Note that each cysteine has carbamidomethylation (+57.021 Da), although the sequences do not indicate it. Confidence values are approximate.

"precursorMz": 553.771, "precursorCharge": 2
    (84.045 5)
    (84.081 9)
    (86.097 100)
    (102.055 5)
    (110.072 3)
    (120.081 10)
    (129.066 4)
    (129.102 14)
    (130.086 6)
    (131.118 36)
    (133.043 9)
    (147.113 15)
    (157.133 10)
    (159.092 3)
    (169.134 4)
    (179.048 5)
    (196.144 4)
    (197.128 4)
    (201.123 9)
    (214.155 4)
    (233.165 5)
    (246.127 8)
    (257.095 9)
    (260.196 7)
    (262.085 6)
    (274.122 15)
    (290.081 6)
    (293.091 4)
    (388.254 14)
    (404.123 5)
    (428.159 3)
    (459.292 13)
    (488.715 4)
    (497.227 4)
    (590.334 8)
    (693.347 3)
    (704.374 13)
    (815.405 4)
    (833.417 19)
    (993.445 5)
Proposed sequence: LCENMAGALK
Estimated confidence: almost certain
Molecular formula: C45H79N13O15S2
Intensity explained: 71%
Bonds covered: 8 of 9
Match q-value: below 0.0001
What each peak is: 84.045 = Imm-E-H2O, 84.081 = Imm-K-NH3, 86.097 = Imm-L/I, 102.055 = Imm-E, 129.066 = AG internal, 129.102 = y1-H2O, 130.086 = y1-NH3, 133.043 = Imm-C(cam), 147.113 = y1, 246.127 = a2, 260.196 = y2, 262.085 = CE-CO internal, 274.122 = b2, 290.081 = CE internal, 388.254 = y4, 404.123 = CEN internal, 459.292 = y5, 488.715 = y9-NH3^2, 497.227 = y9^2, 590.334 = y6, 704.374 = y7, 815.405 = y8-H2O, 833.417 = y8, 993.445 = y9

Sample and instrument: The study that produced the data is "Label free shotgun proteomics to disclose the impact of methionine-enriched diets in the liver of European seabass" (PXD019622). Species sampled: Dicentrarchus labrax. Recorded for this sample: material: liver; time: 85 days of feeding. The peptides result from digestion with trypsin. The instrument used was Q Exactive.